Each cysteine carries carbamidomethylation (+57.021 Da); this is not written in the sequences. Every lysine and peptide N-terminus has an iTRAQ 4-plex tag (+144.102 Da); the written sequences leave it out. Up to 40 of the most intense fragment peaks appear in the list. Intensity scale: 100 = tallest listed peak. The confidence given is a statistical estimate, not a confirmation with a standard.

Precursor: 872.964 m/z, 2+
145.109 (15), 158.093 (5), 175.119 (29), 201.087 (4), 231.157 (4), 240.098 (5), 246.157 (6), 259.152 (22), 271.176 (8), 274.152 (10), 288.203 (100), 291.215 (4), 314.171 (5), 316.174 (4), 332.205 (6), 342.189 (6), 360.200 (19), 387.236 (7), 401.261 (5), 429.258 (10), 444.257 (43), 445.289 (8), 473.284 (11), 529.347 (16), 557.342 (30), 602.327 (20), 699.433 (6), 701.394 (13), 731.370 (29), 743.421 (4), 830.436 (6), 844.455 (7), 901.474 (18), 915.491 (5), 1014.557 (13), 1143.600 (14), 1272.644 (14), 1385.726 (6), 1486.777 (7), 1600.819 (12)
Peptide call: NTLEEIAELQGDIR, very high, 99%
Mods: only the fixed ones; Elemental formula: C71[13C]3H125N20[15N]O27; Calculated monoisotopic mass: 1743.9125 Da; Intensity explained: 71%; Backbone bonds with an ion: 10 of 13; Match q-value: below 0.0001; Measured neutral mass: 1743.913 Da; Stretches of unproven order: L9-D12
Matched peaks:
m/z 288.203: y2
m/z 731.370: b5
m/z 175.119: y1
m/z 259.152: b1
m/z 602.327: b4
m/z 360.200: b2
m/z 901.474: y8
m/z 145.109: intact tag
m/z 1143.600: y10
m/z 1272.644: y11
m/z 701.394: y6
m/z 1014.557: y9
m/z 473.284: b3
m/z 445.289: a3
m/z 271.176: y2-NH3
m/z 844.455: b6
m/z 1486.777: y13
m/z 332.205: a2
m/z 1385.726: y12
m/z 342.189: b2-H2O
m/z 830.436: y7
m/z 158.093: y1-NH3
m/z 915.491: b7
m/z 314.171: int(EIA)
m/z 201.087: int(AE)
m/z 231.157: a1

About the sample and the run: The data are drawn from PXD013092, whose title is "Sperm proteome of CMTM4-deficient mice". Sample source (organism): Mus musculus. The sample: material: sperm; itraq mix: Cmtm4 knockout and wild type. The peptides come from proteins digested with trypsin. Instrument = Q Exactive.